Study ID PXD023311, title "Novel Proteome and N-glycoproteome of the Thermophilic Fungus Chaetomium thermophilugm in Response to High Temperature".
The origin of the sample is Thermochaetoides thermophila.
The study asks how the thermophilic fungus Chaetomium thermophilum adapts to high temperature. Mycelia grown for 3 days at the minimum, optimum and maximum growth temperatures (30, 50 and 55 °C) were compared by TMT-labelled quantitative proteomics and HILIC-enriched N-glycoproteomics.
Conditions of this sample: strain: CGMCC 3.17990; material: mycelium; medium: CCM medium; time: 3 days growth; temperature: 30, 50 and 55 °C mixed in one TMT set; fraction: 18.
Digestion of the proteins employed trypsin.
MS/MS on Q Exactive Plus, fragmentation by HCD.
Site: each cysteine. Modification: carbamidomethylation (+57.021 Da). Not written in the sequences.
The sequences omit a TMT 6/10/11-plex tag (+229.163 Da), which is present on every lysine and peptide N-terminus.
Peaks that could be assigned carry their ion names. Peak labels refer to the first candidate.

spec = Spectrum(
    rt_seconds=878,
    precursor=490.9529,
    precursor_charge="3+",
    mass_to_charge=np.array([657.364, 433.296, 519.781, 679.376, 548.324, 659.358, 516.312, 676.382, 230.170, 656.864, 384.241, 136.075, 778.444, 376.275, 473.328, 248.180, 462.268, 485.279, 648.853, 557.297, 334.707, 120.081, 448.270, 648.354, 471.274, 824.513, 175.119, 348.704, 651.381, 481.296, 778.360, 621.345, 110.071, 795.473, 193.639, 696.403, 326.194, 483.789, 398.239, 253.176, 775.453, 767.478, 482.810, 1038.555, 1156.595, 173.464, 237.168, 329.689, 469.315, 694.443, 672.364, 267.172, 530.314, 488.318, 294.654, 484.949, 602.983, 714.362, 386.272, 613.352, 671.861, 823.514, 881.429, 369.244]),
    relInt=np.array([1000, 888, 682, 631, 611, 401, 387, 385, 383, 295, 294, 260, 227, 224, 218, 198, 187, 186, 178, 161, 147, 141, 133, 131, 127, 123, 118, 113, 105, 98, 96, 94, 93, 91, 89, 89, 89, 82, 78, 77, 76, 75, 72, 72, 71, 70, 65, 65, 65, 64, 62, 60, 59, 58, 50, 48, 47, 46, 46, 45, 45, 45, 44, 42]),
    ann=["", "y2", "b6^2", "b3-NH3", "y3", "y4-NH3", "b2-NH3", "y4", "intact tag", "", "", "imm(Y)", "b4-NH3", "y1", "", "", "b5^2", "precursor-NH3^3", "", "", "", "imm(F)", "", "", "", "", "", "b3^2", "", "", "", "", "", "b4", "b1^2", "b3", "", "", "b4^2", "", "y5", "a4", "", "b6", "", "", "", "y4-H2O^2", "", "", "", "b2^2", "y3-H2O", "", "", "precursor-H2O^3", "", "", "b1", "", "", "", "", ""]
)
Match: RFYVQDGK
Probability: 0.99
Also possible: none
Chemical formula: C62[13C]8H109N15[15N]2O17
Calculated mass: 1469.8396 Da
Error: -1.9 ppm
Cleavages seen: 7 of 7
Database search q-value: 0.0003
Protein match: Glucanase (CTHT_0031000, G0S477)
Species: Chaetomium thermophilum
Precursor neutral mass: 1469.837 Da